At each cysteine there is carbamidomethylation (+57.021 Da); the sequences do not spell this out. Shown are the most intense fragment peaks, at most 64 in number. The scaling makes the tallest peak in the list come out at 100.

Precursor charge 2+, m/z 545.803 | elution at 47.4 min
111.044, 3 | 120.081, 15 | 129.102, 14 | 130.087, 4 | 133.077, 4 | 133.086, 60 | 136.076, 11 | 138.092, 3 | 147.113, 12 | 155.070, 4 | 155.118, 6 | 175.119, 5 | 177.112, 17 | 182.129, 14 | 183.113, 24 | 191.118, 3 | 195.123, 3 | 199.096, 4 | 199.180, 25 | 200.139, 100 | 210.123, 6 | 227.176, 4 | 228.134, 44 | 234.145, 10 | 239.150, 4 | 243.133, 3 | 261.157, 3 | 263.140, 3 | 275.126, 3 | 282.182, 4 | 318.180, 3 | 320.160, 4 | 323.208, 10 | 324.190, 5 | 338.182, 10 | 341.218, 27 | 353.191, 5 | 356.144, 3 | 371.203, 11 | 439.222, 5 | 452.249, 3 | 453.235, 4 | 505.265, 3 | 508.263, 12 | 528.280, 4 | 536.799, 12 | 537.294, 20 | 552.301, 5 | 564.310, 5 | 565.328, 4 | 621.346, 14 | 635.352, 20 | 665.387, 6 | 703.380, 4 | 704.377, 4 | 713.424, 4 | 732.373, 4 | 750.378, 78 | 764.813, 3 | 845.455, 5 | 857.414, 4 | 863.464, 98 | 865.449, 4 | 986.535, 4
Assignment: QVLELHHSK
Reliability: almost certain
Could also be: none found
PTMs: none | Chemical formula: C48H79N15O14 | Calculated mass: 1089.5931 Da | Explained intensity: 53% | Backbone bonds with an ion: 7 of 8 | Source protein: Vam6/Vps39-like protein (VPS39, Q96JC1) | Neutral mass: 1089.591 Da
Explained peaks:
y1-H2O	129.102
y1-NH3	130.087
y1	147.113
a2	200.139
b2-H2O	210.123
b2	228.134
y2	234.145
internal-LE	243.133
internal-HH	275.126
b3-H2O	323.208
b3-NH3	324.190
b3	341.218
y3-H2O	353.191
y3	371.203
b4-H2O	452.249
b4-NH3	453.235
y4	508.263
precursor-H2O²⁺	536.799
precursor-NH3²⁺	537.294
b5-H2O	565.328
y5	621.346
b6-NH3	703.380
y6-H2O	732.373
y7-H2O	845.455
y7	863.464

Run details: Derived from Homo sapiens. Tandem mass spectra were obtained by HCD.